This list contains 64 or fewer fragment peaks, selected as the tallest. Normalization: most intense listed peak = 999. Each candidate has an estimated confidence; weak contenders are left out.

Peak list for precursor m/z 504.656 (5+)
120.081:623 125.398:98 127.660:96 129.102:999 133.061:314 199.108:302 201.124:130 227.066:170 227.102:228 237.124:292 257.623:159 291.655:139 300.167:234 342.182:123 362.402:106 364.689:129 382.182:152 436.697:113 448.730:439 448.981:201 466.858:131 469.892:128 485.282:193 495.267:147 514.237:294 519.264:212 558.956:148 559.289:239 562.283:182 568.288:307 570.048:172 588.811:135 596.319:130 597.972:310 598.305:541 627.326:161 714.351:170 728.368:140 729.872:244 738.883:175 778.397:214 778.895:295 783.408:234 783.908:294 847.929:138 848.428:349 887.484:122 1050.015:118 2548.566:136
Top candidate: DQNRLTPEDIERMIKDAEKFA
Probability: 90%
Alternative assignments: none
Elemental formula: C107H175N31O37S; Backbone bonds with an ion: 6 of 20; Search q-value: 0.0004; Observed mass: 2518.244 Da
Fragment ions:
immonium F	120.081
b2-17	227.066
y2	237.124
b4^2	257.623
b6^2	364.689
internal-NRLT	485.282
b4	514.237
y10-17^2	596.319
y15^3	597.972
y15^3 isotope	598.305
b5	627.326
b6	728.368
y13^2	783.408
y13^2 isotope	783.908
y14^2	847.929

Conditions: The sample was sourced from Trichoplusia ni. Sample details: strain: High Five cells; material: purified recombinant human UBR4/KCMF1/CALM1 complex with copurified insect proteins; extract: HisTrap affinity and size-exclusion purification. The protein sample was treated with Asp-N for digestion. Mass spectrometer Orbitrap Exploris 480, fragmentation HCD.